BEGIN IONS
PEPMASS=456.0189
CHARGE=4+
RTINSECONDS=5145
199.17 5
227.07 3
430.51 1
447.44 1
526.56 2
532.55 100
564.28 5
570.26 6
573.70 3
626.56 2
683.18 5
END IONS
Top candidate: LITELGIKTPADKFFK (75%); else IITELGIKTPADKFFK (15%)
Mass alone cannot separate the I and L versions.
Precursor neutral mass: 1820.046 Da
Fragment annotation for the leading candidate: a2 = 199.17, b2 = 227.07, y14 3+ = 532.55, b5 = 570.26, y12 2+ = 683.18

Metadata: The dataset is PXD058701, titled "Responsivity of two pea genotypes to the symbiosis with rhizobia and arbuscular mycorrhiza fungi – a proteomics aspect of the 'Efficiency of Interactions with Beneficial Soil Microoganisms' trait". The sample was obtained from Lathyrus oleraceus. Roots ground frozen, phenol extraction with methanol/ammonium acetate precipitation, TCEP/iodoacetamide, trypsin digestion, C18 stage-tip cleanup; label-free nanoLC (PepMap C18) DDA on LTQ-Orbitrap XL. The sample: strain: k-3358 (low responsive); material: root; treatment: non-inoculated control; time: 4 weeks growth; medium: non-sterile soil. The peptides result from digestion with trypsin. The experiment used CID for fragmentation. Fragment tolerance: 0.5 m/z.